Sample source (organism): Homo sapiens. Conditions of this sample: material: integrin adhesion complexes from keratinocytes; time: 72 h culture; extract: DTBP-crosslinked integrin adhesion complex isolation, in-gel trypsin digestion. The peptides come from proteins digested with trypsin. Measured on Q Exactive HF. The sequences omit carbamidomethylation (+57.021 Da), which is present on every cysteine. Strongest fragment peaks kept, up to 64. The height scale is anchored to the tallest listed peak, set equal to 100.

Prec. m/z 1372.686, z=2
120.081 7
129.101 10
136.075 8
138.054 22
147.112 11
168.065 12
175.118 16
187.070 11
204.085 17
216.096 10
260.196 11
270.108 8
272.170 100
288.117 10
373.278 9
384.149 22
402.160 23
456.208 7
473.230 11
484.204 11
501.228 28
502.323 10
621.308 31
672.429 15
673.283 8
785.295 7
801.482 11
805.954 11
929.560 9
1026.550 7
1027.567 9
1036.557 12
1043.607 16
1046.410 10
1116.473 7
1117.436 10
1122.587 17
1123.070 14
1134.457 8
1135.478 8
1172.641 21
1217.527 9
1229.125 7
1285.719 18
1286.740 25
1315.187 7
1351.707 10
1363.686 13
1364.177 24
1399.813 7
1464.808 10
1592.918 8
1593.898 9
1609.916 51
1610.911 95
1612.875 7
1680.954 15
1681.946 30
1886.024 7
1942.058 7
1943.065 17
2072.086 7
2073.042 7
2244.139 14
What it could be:
- DATNVGDEGGFAPN(+0.98)ILENKEGLELLK, probability 0.80
Neutral mass: 2743.357 Da
Fragment matches: 147.112 = y1, 260.196 = y2, 373.278 = y3, 502.323 = y4, 672.429 = y6, 801.482 = y7, 929.560 = y8, 1043.607 = y9, 1172.641 = y10, 1285.719 = y11, 1610.911 = y14, 805.954 = y14 2+, 1681.946 = y15, 1886.024 = y17, 1943.065 = y18, 2072.086 = y19, 1036.557 = y19 2+, 2244.139 = y21, 1122.587 = y21 2+, 1229.125 = y23 2+, 1315.187 = y25 2+, 187.070 = b2, 288.117 = b3, 402.160 = b4, 501.228 = b5, 673.283 = b7, 1134.457 = b12, 129.101 = y1-H2O, 1592.918 = y14-H2O, 1593.898 = y14-NH3, 270.108 = b3-H2O, 384.149 = b4-H2O, 484.204 = b5-NH3, 785.295 = b8-NH3, 1046.410 = b11-NH3, 1116.473 = b12-H2O, 1117.436 = b12-NH3, 1363.686 = precursor-H2O 2+, 1364.177 = precursor-NH3 2+, 216.096 = internal-TN, 120.081 = F immonium